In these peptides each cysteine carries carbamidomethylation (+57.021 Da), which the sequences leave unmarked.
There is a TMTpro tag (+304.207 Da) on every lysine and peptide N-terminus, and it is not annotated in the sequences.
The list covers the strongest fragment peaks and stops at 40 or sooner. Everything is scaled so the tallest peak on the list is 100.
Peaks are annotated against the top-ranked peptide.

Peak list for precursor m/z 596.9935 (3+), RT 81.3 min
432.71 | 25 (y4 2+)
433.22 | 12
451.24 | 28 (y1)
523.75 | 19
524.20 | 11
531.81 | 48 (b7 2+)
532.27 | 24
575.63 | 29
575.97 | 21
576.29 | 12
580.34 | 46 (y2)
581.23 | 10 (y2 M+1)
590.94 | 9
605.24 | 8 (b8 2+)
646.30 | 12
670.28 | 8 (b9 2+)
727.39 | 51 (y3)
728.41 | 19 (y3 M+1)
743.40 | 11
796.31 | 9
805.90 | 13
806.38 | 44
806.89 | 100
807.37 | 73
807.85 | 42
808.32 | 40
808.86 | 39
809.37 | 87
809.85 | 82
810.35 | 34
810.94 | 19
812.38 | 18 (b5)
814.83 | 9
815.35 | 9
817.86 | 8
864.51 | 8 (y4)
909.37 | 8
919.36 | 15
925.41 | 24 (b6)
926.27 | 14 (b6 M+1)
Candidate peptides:
1) AM(+15.99)SAMIHFEK 0.50
2) AMSAM(+15.99)IHFEK 0.50
Observed mass: 1787.959 Da

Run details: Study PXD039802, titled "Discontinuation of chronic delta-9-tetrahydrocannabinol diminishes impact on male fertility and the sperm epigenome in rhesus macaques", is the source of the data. Sample organism: Macaca mulatta. The sample: run type: fraction series; material: seminal fluid; mixed conditions: pre-THC, moderate THC, heavy THC and post-discontinuation samples plus pooled reference. Proteins were cut into peptides with trypsin. Run on Orbitrap Fusion. Low-resolution MS/MS; allow 0.5 m/z on fragment masses.